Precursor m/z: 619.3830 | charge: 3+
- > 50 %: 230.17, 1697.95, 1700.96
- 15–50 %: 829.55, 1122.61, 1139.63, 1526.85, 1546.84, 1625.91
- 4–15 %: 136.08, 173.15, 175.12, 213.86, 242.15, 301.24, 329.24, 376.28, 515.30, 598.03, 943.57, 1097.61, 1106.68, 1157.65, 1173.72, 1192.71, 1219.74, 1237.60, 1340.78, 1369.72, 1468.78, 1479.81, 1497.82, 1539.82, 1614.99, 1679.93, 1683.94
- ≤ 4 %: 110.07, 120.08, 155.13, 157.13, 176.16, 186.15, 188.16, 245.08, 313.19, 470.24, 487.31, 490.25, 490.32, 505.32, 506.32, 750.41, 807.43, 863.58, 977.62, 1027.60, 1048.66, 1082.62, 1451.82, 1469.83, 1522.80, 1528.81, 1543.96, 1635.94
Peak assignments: 230.17 cleaved tag | 829.55 y5+ | 175.12 y1+ | 1614.99 y10+ | 242.15 b2+ | 1027.60 b7+ | 1543.96 y9+ | 313.19 b3+
Rank 1: LQALEK[+229.1629]DK[+229.1629]PSLR
Chance of being right: 30%
Observed mass: 1855.127 Da

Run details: The sample originates from Homo sapiens. Conditions of this sample: material: esophageal biopsy; multiplexed: Barrett's esophagus, paired adjacent normal and non-Barrett's control biopsies. Digestion of the proteins employed trypsin. Spectrometer: Q Exactive HF-X. The software merged each recognised isotope cluster into one peak at charge 1.